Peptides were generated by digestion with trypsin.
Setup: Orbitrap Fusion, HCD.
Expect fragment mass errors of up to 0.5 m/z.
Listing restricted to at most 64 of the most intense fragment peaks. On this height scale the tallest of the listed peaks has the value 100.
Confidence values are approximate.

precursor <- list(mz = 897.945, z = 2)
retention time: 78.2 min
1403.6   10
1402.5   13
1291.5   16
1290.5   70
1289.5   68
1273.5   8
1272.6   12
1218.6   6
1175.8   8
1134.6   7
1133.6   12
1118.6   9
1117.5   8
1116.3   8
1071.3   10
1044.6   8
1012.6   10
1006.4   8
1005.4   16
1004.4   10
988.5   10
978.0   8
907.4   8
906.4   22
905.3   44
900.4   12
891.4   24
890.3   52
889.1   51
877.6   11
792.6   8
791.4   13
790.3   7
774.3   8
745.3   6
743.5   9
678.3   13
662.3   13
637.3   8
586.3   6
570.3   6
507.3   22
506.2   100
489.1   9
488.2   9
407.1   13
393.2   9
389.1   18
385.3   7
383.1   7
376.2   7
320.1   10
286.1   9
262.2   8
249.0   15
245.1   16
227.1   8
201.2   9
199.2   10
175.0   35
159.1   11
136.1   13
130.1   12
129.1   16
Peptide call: [+27.9949]-YGASVRQDVLGDLMSR [0.90]
Modifications: formylation on the N-terminus | Chemical formula: C75H123N23O26S | Monoisotopic mass: 1793.8730 Da | Share of listed intensity explained: 65% | Cleavages seen: 11 of 15 | Order not shown by the fragments: Y1-G2, V5-R6, G11-L13
Fragment assignments: 136.1 -> imm(Y), 175.0 -> y1+, 245.1 -> y2-NH3+, 249.0 -> b2+, 262.2 -> y2+, 320.1 -> b3+, 376.2 -> y3-NH3+, 389.1 -> b4-H2O+, 393.2 -> y3+, 407.1 -> b4+, 488.2 -> b5-H2O+ or y4-H2O+, 489.1 -> y4-NH3+ or b5-NH3+, 506.2 -> y4+ or b5+, 662.3 -> b6+, 678.3 -> y6+, 790.3 -> b7+, 791.4 -> y7+, 792.6 -> y7+ M+1, 889.1 -> parent-H2O++, 890.3 -> y8+, 891.4 -> y8+ M+1, 905.3 -> b8+, 906.4 -> b8+ M+1, 1004.4 -> b9+, 1005.4 -> y9+, 1006.4 -> y9+ M+1, 1133.6 -> y10+, 1134.6 -> y10+ M+1, 1272.6 -> y11-NH3+ or b12-NH3+, 1289.5 -> y11+ or b12+, 1402.5 -> b13+, 1403.6 -> b13+ M+1